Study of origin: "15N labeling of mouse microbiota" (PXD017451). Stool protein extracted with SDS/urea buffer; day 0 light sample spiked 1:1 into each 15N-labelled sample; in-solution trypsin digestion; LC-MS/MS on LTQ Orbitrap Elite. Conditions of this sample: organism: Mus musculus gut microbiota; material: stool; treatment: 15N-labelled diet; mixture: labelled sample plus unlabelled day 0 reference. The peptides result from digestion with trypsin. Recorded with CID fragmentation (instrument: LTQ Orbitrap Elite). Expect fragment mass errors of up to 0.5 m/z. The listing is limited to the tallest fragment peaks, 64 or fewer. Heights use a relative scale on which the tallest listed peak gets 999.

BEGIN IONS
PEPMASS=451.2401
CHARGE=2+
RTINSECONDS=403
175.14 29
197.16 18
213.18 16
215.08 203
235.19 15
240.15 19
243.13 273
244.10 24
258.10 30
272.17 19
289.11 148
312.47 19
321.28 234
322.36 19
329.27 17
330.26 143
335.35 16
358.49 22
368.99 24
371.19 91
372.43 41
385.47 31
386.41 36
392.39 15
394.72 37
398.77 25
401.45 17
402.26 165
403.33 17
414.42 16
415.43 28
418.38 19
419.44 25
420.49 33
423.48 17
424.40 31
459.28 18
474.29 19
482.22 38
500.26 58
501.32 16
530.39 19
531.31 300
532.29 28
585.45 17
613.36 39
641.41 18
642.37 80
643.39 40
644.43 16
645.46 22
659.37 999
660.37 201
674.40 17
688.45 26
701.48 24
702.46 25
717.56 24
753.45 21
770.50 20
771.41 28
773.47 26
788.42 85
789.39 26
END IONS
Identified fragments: 175.14 -> y1 | 289.11 -> y2 | 402.26 -> y3 | 531.31 -> y4 | 659.37 -> y5 | 330.26 -> y5 2+ | 243.13 -> b2 | 371.19 -> b3 | 500.26 -> b4 | 613.36 -> b5 | 642.37 -> y5-NH3 | 321.28 -> y5-H2O 2+ | 482.22 -> b4-H2O | 215.08 -> a2 | 403.33 -> y3 iso1 | 501.32 -> b4 iso1 | 532.29 -> y4 iso1 | 643.39 -> y5-NH3 iso1 | 660.37 -> y5 iso1
Peptide: ELQEINR
Confidence: toss-up
Other possibilities: LEQIENR (long shot); LEQENLR (long shot); LEQEINR (long shot)